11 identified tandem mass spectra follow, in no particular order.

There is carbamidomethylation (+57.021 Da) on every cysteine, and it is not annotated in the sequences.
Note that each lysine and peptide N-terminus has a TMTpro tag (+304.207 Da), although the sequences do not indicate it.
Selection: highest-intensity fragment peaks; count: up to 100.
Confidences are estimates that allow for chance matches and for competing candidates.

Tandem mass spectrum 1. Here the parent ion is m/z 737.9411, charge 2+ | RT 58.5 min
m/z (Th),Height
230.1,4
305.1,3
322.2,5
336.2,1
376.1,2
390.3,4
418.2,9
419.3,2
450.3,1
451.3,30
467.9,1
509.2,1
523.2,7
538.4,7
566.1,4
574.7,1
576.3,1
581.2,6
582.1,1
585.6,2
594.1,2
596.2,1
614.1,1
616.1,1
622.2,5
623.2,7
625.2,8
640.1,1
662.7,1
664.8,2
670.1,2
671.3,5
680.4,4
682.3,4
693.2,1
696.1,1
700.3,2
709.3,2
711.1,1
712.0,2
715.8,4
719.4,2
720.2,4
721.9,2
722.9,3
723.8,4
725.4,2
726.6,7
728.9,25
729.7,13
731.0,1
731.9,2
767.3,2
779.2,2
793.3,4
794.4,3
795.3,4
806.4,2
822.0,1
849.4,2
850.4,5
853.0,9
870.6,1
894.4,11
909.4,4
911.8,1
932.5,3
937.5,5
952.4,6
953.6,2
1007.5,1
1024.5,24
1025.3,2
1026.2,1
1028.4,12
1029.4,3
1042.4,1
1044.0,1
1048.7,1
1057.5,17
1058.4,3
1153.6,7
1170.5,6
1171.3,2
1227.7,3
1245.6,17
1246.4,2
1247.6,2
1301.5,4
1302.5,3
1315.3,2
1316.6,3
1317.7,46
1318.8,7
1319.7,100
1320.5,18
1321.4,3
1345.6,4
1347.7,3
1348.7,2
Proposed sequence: LYTLNDK, probability 98%
Explained peaks:
- 390.3: a(1)
- 418.2: b(1)
- 419.3: b(1) isotope
- 451.3: y(1)
- 581.2: b(2)
- 582.1: b(2) isotope
- 680.4: y(3)
- 682.3: b(3)
- 728.9: p-H2O++
- 795.3: b(4)
- 894.4: y(5)
- 909.4: b(5)
- 1024.5: b(6)
- 1057.5: y(6)
- 1058.4: y(6) isotope

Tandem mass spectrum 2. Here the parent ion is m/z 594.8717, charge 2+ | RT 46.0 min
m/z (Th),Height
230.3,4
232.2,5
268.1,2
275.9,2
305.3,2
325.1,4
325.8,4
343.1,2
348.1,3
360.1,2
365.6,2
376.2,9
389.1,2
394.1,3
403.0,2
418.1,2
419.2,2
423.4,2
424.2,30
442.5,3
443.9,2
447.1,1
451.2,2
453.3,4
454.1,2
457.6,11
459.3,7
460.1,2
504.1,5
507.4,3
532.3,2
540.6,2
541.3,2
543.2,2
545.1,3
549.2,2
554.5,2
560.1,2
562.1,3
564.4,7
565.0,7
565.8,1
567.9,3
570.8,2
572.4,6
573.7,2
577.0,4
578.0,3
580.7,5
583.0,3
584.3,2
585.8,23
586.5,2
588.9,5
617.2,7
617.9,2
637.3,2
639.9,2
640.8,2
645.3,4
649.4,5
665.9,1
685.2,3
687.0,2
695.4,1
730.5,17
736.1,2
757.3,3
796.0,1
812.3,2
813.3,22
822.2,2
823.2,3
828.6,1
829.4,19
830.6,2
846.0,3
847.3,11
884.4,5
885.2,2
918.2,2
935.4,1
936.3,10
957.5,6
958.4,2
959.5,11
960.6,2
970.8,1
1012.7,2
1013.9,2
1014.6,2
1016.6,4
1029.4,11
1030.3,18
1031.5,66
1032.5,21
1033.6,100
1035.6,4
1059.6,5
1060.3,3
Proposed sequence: AQLLVQGR, probability 99%
Explained peaks:
- 232.2: y(2)
- 360.1: y(3)
- 376.2: b(1)
- 459.3: y(4)
- 572.4: y(5)
- 585.8: p-H2O++
- 730.5: b(4)
- 813.3: y(7)
- 829.4: b(5)
- 830.6: b(5) isotope
- 957.5: b(6)
- 958.4: b(6) isotope

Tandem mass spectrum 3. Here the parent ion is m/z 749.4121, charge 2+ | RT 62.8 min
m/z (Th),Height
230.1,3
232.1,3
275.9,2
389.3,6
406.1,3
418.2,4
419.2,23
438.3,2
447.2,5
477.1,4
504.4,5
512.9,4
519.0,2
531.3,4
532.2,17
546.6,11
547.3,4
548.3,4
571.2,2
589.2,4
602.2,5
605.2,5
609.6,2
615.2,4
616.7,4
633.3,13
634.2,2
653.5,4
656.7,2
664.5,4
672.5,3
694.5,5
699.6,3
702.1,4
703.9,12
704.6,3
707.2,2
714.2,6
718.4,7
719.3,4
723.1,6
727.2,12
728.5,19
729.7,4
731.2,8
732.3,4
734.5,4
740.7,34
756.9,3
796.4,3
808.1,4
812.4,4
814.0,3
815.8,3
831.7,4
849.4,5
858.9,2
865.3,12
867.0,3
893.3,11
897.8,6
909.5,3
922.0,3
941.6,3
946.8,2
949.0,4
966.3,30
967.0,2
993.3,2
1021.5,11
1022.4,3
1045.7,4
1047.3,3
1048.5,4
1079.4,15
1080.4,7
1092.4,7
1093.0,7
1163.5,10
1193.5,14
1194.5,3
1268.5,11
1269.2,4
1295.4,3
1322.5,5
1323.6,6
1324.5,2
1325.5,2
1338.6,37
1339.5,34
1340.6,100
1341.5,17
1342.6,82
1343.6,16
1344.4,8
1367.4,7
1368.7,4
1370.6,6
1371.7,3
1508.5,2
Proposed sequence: NLTLFQAACR, probability 99%
Explained peaks:
- 406.1: y(3)
- 419.2: b(1)
- 477.1: y(4)
- 532.2: b(2)
- 615.2: b(3)-H2O
- 633.3: b(3)
- 634.2: b(3) isotope
- 718.4: a(4)
- 728.5: b(4)-H2O
- 729.7: b(4)-H2O isotope
- 740.7: p-H2O++
- 865.3: y(7)
- 893.3: b(5)
- 966.3: y(8)
- 1021.5: b(6)
- 1022.4: b(6) isotope
- 1079.4: y(9)
- 1080.4: y(9) isotope
- 1163.5: b(8)
- 1323.6: b(9)
- 1324.5: b(9) isotope

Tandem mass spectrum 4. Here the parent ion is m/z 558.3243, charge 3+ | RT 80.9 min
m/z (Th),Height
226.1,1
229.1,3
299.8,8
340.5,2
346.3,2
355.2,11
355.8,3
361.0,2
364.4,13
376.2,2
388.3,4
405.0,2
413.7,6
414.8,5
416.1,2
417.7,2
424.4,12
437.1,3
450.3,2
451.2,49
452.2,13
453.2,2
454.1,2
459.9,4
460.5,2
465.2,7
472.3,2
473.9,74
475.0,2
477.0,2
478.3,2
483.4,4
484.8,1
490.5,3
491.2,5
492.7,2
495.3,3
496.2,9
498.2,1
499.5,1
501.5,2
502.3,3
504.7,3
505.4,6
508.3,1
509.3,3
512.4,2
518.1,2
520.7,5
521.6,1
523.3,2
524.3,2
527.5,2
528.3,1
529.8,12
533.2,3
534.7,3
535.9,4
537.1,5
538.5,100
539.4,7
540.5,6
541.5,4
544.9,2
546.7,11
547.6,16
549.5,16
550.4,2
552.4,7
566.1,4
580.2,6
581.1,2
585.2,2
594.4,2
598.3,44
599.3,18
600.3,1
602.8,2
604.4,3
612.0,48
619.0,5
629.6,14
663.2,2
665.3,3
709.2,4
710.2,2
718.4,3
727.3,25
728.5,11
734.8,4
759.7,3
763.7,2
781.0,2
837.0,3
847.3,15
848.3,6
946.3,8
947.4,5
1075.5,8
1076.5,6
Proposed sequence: WLNEVEFK, probability 99%
Explained peaks:
- 299.8: y(2)++
- 364.4: y(3)++
- 413.7: y(4)++
- 424.4: b(4)++
- 451.2: y(1)
- 452.2: y(1) isotope
- 473.9: b(5)++
- 478.3: y(5)++
- 491.2: b(1)
- 529.8: b(6)-H2O++ or b(6)-NH3++
- 538.5: b(6)++
- 598.3: y(2)
- 599.3: y(2) isotope
- 604.4: b(2)
- 612.0: b(7)++
- 718.4: b(3)
- 727.3: y(3)
- 728.5: y(3) isotope
- 847.3: b(4)
- 848.3: b(4) isotope
- 946.3: b(5)
- 947.4: b(5) isotope
- 1075.5: b(6)
- 1076.5: b(6) isotope

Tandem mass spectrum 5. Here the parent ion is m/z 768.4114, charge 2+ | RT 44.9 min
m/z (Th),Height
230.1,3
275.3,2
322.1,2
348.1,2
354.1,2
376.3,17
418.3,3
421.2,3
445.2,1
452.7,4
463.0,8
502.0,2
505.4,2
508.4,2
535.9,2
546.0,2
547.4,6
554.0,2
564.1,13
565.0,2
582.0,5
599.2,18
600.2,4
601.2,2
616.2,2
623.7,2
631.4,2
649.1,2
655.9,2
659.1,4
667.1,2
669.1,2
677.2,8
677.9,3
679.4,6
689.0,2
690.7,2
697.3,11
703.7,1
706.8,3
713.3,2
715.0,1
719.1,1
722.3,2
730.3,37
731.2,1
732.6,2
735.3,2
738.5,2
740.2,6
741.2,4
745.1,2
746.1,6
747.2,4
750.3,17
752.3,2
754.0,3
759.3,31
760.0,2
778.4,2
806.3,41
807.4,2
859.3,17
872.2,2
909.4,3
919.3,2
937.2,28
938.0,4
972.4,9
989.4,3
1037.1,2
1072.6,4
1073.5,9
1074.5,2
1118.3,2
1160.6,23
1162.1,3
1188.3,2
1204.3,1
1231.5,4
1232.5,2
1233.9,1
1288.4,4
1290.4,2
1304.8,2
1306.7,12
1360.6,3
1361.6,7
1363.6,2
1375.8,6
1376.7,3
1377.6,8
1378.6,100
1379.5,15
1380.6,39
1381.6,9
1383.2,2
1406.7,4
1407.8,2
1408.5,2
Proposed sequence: ASTIEMPQQAR, probability 99%
Explained peaks:
- 376.3: b(1)
- 463.0: b(2)
- 564.1: b(3)
- 565.0: b(3) isotope
- 599.2: y(5)
- 600.2: y(5) isotope
- 677.2: b(4)
- 713.3: y(6)-NH3
- 730.3: y(6)
- 731.2: y(6) isotope
- 759.3: p-H2O++
- 806.3: b(5)
- 807.4: b(5) isotope
- 859.3: y(7)
- 909.4: a(6)
- 919.3: b(6)-H2O
- 937.2: b(6)
- 972.4: y(8)
- 1073.5: y(9)
- 1074.5: y(9) isotope
- 1160.6: y(10)
- 1290.4: b(9)
- 1361.6: b(10)

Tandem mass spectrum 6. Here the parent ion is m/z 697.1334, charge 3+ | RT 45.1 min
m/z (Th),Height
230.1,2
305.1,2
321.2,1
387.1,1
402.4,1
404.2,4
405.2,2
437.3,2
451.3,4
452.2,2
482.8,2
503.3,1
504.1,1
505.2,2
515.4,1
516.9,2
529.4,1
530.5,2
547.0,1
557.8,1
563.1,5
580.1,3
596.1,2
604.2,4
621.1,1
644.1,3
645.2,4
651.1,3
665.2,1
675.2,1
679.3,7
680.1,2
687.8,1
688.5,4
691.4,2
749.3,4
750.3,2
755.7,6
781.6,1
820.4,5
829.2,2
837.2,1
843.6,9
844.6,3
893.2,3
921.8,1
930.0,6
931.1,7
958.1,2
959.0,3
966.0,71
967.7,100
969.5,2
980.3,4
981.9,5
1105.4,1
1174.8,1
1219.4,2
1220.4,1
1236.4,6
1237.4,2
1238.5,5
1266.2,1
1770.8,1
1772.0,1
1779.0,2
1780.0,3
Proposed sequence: VKQKLEK, probability 85%
Explained peaks:
- 404.2: b(1)
- 451.3: y(1)
- 580.1: y(2)
- 691.4: p-H2O+++
- 755.7: b(5)++
- 820.4: b(6)++
- 843.6: y(6)++

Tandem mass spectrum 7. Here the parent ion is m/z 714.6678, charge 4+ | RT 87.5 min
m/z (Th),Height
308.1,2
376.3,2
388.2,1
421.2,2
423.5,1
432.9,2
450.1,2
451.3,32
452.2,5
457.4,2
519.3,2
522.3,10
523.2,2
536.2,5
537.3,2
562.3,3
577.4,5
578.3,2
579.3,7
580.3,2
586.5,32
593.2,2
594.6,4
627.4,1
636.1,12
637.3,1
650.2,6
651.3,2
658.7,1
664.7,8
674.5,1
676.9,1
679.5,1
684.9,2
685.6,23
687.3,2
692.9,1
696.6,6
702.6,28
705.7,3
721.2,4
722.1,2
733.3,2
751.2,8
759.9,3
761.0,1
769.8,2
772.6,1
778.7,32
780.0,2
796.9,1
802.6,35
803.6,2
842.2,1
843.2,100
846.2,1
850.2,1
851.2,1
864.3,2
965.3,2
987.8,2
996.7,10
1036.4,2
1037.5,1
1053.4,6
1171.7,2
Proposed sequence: KDSAFLVWEPPIIDGGAK, probability 99%
Explained peaks:
- 432.9: y(6)++
- 451.3: y(1)
- 452.2: y(1) isotope
- 522.3: y(2)
- 523.2: y(2) isotope
- 562.3: y(3)-NH3
- 577.4: y(9)-H2O++
- 579.3: y(3)
- 580.3: y(3) isotope
- 586.5: y(9)++
- 636.1: b(6)++
- 685.6: b(7)++
- 751.2: y(5)
- 778.7: b(8)++
- 843.2: b(9)++
- 996.7: b(12)++

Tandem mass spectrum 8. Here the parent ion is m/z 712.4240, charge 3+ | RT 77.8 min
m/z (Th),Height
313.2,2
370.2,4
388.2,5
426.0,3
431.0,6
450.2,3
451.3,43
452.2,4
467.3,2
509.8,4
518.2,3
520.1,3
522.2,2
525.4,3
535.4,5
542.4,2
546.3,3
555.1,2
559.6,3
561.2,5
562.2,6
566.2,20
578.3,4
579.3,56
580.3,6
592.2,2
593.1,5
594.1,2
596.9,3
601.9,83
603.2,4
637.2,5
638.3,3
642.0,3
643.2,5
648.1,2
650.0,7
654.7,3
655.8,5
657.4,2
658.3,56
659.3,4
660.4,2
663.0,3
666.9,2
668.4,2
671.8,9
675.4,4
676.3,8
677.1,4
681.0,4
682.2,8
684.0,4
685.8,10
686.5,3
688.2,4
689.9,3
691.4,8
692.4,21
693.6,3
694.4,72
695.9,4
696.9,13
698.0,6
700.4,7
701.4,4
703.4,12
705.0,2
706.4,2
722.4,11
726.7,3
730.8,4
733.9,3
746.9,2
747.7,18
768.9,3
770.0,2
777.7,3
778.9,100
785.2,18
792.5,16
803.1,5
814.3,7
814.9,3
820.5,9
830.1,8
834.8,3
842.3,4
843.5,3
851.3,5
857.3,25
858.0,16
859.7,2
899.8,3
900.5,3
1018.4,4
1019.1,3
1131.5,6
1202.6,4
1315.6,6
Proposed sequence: IEDEQVLALQLQK, probability 90%
Explained peaks:
- 451.3: y(1)
- 452.2: y(1) isotope
- 566.2: b(7)++
- 579.3: y(2)
- 580.3: y(2) isotope
- 601.9: b(8)++
- 658.3: b(9)++
- 692.4: y(3)
- 693.6: y(3) isotope
- 722.4: b(10)++
- 778.9: b(11)++
- 820.5: y(4)
- 1018.4: b(6)
- 1131.5: b(7)
- 1202.6: b(8)
- 1315.6: b(9)

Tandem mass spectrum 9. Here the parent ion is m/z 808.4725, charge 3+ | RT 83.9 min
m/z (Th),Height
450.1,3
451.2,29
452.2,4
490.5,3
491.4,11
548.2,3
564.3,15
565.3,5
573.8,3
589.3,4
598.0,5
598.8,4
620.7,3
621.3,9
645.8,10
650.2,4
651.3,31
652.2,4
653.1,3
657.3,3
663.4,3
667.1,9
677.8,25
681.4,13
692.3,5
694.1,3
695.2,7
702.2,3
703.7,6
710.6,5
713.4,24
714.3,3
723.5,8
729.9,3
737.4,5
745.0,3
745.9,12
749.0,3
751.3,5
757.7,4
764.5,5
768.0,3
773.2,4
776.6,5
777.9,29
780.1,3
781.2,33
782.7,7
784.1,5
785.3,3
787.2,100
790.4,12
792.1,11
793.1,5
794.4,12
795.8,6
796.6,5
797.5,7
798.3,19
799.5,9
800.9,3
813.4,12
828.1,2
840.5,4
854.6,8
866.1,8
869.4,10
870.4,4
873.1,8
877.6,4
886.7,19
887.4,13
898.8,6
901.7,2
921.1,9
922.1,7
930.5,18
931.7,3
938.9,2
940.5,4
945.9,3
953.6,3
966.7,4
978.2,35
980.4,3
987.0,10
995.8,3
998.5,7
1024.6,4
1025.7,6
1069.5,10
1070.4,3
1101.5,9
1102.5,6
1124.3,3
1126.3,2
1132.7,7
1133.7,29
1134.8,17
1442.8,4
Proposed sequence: EKDM[Oxidation]LLAEAFSLK, probability 99%
Explained peaks:
- 451.2: y(1)
- 452.2: y(1) isotope
- 491.4: b(3)++ or y(6)-NH3++
- 564.3: y(2)
- 565.3: y(2) isotope
- 621.3: b(5)++
- 651.3: y(3)
- 652.2: y(3) isotope
- 677.8: b(6)++
- 777.9: b(8)++
- 798.3: y(4)
- 799.5: y(4) isotope
- 813.4: b(9)++
- 869.4: y(5)
- 870.4: y(5) isotope
- 887.4: b(10)++
- 930.5: b(11)++
- 978.2: b(12)-H2O++
- 998.5: y(6)
- 1069.5: y(7)
- 1070.4: y(7) isotope
- 1442.8: y(10)

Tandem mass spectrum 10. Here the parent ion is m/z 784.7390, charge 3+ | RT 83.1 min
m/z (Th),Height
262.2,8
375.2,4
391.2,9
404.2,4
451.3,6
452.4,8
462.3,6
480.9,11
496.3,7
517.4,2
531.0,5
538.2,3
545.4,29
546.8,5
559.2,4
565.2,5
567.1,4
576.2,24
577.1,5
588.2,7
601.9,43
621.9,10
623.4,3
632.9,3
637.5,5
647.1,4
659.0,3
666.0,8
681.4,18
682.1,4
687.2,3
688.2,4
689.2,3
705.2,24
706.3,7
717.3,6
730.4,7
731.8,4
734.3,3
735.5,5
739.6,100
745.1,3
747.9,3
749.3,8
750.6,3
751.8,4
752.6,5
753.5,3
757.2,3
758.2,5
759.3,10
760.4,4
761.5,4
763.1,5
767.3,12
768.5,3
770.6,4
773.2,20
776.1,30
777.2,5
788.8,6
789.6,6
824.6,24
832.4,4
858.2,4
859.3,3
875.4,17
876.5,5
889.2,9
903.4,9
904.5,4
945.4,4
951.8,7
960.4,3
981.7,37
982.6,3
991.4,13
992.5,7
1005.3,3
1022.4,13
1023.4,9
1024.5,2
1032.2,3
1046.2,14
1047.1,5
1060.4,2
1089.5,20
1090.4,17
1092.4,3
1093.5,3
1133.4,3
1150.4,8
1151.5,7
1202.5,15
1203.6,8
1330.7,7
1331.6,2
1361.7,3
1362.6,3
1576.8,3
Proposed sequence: VLAEDAGEIQFVAENAESR, probability 99%
Explained peaks:
- 262.2: y(2)
- 391.2: y(3)
- 404.2: b(1)
- 452.4: b(6)++
- 462.3: y(4)
- 480.9: b(7)++
- 517.4: b(2)
- 545.4: b(8)++
- 576.2: y(5)
- 577.1: y(5) isotope
- 601.9: b(9)++
- 666.0: b(10)++
- 687.2: y(6)-H2O
- 705.2: y(6)
- 706.3: y(6) isotope
- 717.3: b(4)
- 739.6: b(11)++
- 759.3: y(7)-NH3
- 760.4: y(7)-NH3 isotope
- 824.6: b(13)++
- 832.4: b(5)
- 875.4: y(8) or a(6)
- 889.2: b(14)++
- 903.4: b(6)
- 904.5: b(6) isotope
- 960.4: b(7)
- 981.7: b(16)++
- 1022.4: y(9)
- 1023.4: y(9) isotope
- 1046.2: b(17)++
- 1089.5: b(8) or b(18)++
- 1150.4: y(10)
- 1151.5: y(10) isotope
- 1202.5: b(9)
- 1203.6: b(9) isotope
- 1330.7: b(10)
- 1331.6: b(10) isotope
- 1576.8: b(12)

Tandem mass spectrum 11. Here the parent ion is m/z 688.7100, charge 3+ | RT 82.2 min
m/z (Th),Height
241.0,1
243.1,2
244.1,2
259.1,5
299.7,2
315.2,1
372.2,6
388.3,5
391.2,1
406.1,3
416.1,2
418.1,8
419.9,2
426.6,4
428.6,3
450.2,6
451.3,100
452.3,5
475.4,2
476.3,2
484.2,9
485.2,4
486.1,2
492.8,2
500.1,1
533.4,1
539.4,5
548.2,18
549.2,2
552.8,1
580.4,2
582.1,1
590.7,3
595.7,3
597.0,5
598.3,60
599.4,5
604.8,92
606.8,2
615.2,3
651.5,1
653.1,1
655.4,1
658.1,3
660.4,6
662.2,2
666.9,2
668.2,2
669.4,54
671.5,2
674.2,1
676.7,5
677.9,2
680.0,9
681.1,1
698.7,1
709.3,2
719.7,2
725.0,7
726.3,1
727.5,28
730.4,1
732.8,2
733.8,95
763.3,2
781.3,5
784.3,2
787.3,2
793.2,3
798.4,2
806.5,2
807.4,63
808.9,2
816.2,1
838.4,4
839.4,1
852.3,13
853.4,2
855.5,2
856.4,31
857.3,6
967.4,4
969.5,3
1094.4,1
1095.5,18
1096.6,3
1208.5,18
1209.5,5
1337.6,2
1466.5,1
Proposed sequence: IDFTADQIEEFK, probability 99%
Explained peaks:
- 299.7: y(2)++
- 418.1: b(1)
- 451.3: y(1)
- 452.3: y(1) isotope
- 484.2: b(6)++
- 548.2: b(7)++
- 595.7: b(8)-H2O++
- 598.3: y(2)
- 599.4: y(2) isotope
- 604.8: b(8)++
- 660.4: b(9)-H2O++
- 669.4: b(9)++
- 680.0: b(3)
- 681.1: b(3) isotope
- 709.3: y(3)-H2O
- 727.5: y(3)
- 733.8: b(10)++
- 781.3: b(4)
- 798.4: b(11)-H2O++
- 807.4: b(11)++
- 838.4: y(4)-H2O
- 839.4: y(4)-H2O isotope
- 852.3: b(5)
- 853.4: b(5) isotope
- 856.4: y(4)
- 857.3: y(4) isotope
- 967.4: b(6)
- 969.5: y(5)
- 1095.5: b(7)
- 1096.6: b(7) isotope
- 1208.5: b(8)
- 1209.5: b(8) isotope

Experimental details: organism=Homo sapiens. The study asks how extracellular matrix remodelling in heart failure changes the RNA-binding protein hnRNPC, its localisation to the sarcomeric Z-disk, and alternative splicing. The proteomics part uses hnRNPC immunoprecipitation and TMT-labelled quantitative proteomics. Protein digestion was performed with trypsin. MS/MS on Orbitrap Fusion Lumos, fragmentation by CID. Fragment m/z values are accurate only to about 0.5.